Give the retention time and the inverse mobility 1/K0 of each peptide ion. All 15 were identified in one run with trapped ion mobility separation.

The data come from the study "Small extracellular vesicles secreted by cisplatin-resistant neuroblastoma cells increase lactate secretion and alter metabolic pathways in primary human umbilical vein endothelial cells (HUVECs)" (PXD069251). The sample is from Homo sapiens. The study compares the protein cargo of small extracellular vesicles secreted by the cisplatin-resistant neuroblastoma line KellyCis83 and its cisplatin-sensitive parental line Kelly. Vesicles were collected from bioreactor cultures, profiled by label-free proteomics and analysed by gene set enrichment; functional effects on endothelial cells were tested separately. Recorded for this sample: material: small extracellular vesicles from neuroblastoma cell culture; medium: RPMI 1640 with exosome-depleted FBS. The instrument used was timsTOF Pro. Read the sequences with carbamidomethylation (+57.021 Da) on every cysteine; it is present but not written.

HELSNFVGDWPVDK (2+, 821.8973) RT 34.6 min; 1/K0 = 1.056
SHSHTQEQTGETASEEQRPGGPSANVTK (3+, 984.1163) RT 9.6 min; 1/K0 = 1.031
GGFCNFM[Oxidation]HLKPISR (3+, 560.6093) RT 22.9 min; 1/K0 = 0.820
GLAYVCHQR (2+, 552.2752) RT 10.9 min; 1/K0 = 0.900
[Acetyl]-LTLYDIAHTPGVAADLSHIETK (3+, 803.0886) RT 44.3 min; 1/K0 = 1.088
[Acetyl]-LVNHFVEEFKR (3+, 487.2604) RT 30.6 min; 1/K0 = 0.773
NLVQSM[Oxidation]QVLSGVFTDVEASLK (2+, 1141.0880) RT 56.8 min; 1/K0 = 1.278
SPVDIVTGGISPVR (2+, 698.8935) RT 36.7 min; 1/K0 = 0.973
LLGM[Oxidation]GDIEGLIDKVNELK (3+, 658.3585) RT 49.7 min; 1/K0 = 0.936
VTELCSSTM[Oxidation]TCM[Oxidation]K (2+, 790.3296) RT 12.4 min; 1/K0 = 1.014
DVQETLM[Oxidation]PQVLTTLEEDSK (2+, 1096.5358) RT 44.7 min; 1/K0 = 1.245
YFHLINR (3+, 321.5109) RT 20.2 min; 1/K0 = 0.705
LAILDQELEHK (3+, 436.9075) RT 28.6 min; 1/K0 = 0.757
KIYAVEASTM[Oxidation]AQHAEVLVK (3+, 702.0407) RT 23.0 min; 1/K0 = 1.019
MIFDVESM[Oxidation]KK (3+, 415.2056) RT 21.7 min; 1/K0 = 0.758